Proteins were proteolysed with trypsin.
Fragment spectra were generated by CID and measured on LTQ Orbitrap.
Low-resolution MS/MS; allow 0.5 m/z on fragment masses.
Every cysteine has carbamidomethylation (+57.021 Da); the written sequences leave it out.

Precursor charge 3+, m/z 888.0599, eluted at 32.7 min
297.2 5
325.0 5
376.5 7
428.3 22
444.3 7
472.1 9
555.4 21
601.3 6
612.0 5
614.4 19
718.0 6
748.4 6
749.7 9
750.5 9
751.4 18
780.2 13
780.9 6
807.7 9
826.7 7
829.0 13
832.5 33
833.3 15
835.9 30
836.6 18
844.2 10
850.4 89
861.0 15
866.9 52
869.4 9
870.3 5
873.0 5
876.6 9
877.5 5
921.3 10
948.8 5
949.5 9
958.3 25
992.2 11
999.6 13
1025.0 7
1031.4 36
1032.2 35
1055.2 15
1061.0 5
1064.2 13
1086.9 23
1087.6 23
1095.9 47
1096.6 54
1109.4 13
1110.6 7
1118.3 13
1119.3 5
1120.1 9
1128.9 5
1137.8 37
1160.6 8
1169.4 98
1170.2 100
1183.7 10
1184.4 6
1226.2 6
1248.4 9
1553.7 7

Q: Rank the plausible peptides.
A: GGPIFEM[Oxidation]EDGDM[Oxidation]EIGMGIHGEPGVR, probability 98%

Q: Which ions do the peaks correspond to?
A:
| m/z | ion |
|---|---|
| 428.3 | y4 |
| 614.4 | y6 |
| 751.4 | y7 |
| 376.5 | y7(2+) |
| 921.3 | y9 |
| 555.4 | y11(2+) |
| 612.0 | y12(2+) |
| 749.7 | y14(2+) |
| 807.7 | y15(2+) |
| 835.9 | y16(2+) |
| 958.3 | y18(2+) |
| 1095.9 | y20(2+) |
| 1169.4 | y21(2+) |
| 780.2 | y21(3+) |
| 1226.2 | y22(2+) |
| 850.4 | y23(3+) |
| 869.4 | y24(3+) |
| 325.0 | b4 |
| 472.1 | b5 |
| 601.3 | b6 |
| 748.4 | b7 |
| 992.2 | b9 |
| 1553.7 | b14 |
| 1025.0 | b19(2+) |
| 1118.3 | b21(2+) |
| 1160.6 | y21-H2O(2+) |
| 297.2 | a4 |
| 444.3 | a5 |
| 1031.4 | y19(2+) or b10-H2O |

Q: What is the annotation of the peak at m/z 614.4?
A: The signal at m/z 614.4 corresponds to y6, namely the last 6 residues (GEPGVR), charge 1+.

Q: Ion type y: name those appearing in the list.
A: y4, y6, y7, y9, y11, y12, y14, y15, y16, y18, y20, y21, y22, y23 and y24.